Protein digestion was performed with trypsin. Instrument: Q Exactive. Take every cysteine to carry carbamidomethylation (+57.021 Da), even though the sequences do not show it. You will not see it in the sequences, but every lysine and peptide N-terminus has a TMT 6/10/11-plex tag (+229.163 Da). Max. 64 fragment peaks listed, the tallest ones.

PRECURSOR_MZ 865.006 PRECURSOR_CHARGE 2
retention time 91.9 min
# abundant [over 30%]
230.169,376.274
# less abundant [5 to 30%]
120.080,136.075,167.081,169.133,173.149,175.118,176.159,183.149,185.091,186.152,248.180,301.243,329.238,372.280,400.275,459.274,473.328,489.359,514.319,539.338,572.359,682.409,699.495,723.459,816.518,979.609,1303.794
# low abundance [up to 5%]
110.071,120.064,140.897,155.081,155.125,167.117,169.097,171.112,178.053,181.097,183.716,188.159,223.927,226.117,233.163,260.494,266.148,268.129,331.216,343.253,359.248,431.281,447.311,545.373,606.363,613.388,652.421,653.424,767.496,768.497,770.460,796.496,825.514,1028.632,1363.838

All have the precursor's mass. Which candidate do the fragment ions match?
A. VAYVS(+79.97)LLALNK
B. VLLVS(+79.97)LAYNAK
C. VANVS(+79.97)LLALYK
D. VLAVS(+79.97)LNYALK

The answer is C. Number of matched b and y ions: 3 for A, 3 for B, 8 for C and 4 for D.

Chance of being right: 0.99
Marked peaks:
y1 +K 376.274
y2 +Y 539.338
y3 +L 652.421
y4 +A 723.459
b1 +V 329.238
b2 +A 400.275
b3 +N 514.319
b4 +V 613.388
y1-NH3 359.248
b5-H3PO4 682.409
b8-H3PO4 979.609
a1 301.243
a2 372.280
immonium Y 136.075
intact tag 230.169